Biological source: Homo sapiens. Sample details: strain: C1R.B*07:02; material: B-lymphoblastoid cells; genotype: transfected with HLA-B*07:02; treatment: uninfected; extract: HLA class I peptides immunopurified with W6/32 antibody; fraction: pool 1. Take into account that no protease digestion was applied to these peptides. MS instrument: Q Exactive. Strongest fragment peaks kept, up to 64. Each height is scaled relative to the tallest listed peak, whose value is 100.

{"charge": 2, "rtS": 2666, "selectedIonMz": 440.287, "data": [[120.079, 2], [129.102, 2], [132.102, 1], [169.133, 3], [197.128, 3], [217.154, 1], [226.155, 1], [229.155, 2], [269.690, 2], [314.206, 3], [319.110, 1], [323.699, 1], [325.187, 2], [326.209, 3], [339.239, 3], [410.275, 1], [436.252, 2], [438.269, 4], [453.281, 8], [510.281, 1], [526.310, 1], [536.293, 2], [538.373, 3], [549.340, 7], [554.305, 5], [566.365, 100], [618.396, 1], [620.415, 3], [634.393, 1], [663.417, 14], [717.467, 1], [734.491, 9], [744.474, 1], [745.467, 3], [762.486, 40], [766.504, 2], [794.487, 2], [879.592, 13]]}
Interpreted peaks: {"217.154": "y2 +VV", "314.206": "y3 +P", "226.155": "b2 +KP", "339.239": "b3 +I", "453.281": "b4 +N", "566.365": "b5 +L", "663.417": "b6 +P", "762.486": "b7 +V", "436.252": "b4-17", "549.340": "b5-17", "323.699": "b6-17^2+", "744.474": "b7-18", "538.373": "a5", "734.491": "a7", "169.133": "int(PV-28)", "197.128": "int(PV)", "325.187": "int(PIN)", "438.269": "int(PINL)", "634.393": "int(PINLPV)"}
Candidate: KPINLPVV
Reliability: 0.99
Runners-up: none close
Theoretical neutral mass: 878.5589 Da
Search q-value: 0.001
Source protein: U11/U12 small nuclear ribonucleoprotein 35 kDa protein (SNRNP35, Q16560)
Order not fixed by the main ion series: K1-P2